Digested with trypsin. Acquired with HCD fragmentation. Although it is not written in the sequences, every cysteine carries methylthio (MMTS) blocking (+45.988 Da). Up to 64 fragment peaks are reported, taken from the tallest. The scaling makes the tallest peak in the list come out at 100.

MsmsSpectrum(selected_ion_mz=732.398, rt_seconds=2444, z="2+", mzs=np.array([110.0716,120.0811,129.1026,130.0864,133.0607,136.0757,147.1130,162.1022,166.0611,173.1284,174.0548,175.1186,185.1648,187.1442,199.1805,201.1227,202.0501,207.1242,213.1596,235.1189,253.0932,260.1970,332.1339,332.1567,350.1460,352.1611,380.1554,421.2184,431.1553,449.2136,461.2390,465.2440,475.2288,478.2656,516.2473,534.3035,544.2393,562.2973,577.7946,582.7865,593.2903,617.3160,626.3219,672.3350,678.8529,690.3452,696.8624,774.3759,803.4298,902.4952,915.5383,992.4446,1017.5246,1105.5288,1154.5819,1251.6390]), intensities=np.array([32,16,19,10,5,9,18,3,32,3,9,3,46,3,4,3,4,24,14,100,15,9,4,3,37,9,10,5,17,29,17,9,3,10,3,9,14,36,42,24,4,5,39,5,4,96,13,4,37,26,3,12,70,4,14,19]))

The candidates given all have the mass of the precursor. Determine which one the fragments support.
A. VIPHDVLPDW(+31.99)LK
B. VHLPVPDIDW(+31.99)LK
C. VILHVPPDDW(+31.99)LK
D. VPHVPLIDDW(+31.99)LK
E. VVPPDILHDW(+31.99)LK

(A)
Matching b and y ions: 14 for A, 5 for B, 7 for C, 4 for D and 4 for E.

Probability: 90%
Peaks accounted for:
* 110.0716 = imm H
* 129.1026 = y1-18
* 130.0864 = y1-17
* 147.1130 = y1
* 185.1648 = a2
* 207.1242 = int PH-28
* 213.1596 = b2
* 235.1189 = int PH
* 253.0932 = int HD
* 260.1970 = y2
* 350.1460 = int PHD
* 352.1611 = int HDV
* 431.1553 = int PDW(+31.99)
* 449.2136 = int PHDV
* 461.2390 = y3-17
* 465.2440 = int HDVL
* 478.2656 = y3
* 534.3035 = a5
* 544.2393 = int LPDW(+31.99)
* 562.2973 = b5
* 577.7946 = y9(2+)
* 593.2903 = y4
* 617.3160 = y10-18(2+)
* 626.3219 = y10(2+)
* 672.3350 = y5-18
* 690.3452 = y5
* 803.4298 = y6
* 902.4952 = y7
* 1017.5246 = y8
* 1154.5819 = y9
* 1251.6390 = y10